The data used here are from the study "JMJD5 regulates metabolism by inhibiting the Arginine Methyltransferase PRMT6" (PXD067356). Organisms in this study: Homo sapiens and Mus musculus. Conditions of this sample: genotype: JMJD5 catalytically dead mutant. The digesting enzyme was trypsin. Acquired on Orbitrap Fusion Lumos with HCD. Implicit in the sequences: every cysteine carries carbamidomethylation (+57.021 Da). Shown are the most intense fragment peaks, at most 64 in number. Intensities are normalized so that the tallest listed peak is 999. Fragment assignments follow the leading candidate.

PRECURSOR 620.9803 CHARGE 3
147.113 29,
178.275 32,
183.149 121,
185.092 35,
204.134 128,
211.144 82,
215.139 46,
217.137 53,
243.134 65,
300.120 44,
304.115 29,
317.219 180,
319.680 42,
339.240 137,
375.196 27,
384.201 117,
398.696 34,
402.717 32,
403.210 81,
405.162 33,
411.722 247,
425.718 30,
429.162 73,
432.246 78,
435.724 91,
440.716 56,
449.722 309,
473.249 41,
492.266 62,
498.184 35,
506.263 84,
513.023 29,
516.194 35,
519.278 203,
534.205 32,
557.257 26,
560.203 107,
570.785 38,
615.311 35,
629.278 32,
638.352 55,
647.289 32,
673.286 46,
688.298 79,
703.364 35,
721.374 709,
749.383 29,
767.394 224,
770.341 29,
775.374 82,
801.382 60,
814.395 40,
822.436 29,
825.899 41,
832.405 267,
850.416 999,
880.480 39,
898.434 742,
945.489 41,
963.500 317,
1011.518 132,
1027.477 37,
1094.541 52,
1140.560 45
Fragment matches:
ion	m/z
y1 +K	147.113
y2 +G	204.134
y3 +L	317.219
y4 +D	432.246
y5 +S	519.278
y7 +TT	721.374
y8 +E	850.416
y9 +I	963.500
y10 +M	1094.541
y15^2	825.899
b2 +PL	211.144
b3 +K	339.240
b6 +PSD	638.352
b6^2	319.680
b7 +E	767.394
b7^2	384.201
b8 +M	898.434
b8^2	449.722
b9 +I	1011.518
b9^2	506.263
b10 +E	1140.560
b10^2	570.785
y7-H2O	703.364
y8-H2O	832.405
y9-H2O	945.489
y9-H2O^2	473.249
b7-H2O	749.383
b7-H2O^2	375.196
b8-H2O^2	440.716
a2	183.149
precursor-NH3^3	615.311
internal PS	185.092
internal IE-CO	215.139
internal IE	243.134
internal PSD	300.120
internal TSD	304.115
internal TTSD	405.162
internal PSDE	429.162
internal PSDEM	560.203
internal PSDEMI	673.286
Possible sequences: {"PLKPSDEMIETTSDLGK": 0.99}
Calculated monoisotopic mass: 1859.9186 Da
Error: +0.2 ppm
Cleavages seen: 12 of 16
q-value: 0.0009
Species: Homo sapiens
Precursor neutral mass: 1859.919 Da